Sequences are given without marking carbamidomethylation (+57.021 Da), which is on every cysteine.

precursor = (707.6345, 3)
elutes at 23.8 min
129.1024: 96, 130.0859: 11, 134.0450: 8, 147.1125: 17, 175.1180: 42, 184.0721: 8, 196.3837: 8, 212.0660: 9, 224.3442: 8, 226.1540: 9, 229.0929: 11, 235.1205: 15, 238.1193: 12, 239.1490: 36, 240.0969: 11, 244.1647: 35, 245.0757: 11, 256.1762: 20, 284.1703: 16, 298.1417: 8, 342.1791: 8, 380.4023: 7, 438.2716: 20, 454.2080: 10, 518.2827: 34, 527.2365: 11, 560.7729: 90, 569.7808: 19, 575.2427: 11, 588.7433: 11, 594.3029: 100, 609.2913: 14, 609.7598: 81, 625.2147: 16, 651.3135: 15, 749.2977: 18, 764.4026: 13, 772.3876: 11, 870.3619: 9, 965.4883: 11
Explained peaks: 147.11 = y1+, 284.17 = y2+, 518.28 = y4+, 870.36 = y7+, 256.18 = b2+, 749.30 = b6+, 129.10 = y1-H2O+, 130.09 = y1-NH3+, 772.39 = y7-H3PO4+, 239.15 = b2-NH3+, 651.31 = b6-H3PO4+, 764.40 = b7-H3PO4+
Call: VRPNS(ph)DLSNSTGQS(ph)PHHK, probability 0.90
Mods: phosphorylation on S5 and phosphorylation on S14
Bond coverage: 6 of 17
Protein match: MAP/microtubule affinity-regulating kinase 3 (Mark3, Q03141)
Residues: 387-404
Observed mass: 2119.882 Da
Stretches of unproven order: V1-R2, P3-D6, L7-T11, G12-S14, P15-H16

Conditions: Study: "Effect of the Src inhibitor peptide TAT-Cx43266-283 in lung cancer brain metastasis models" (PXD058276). Sample species: Mus musculus. Experimental condition: extract: phosphopeptides (titanium dioxide enrichment). The sample was digested using trypsin. Instrument: Q Exactive.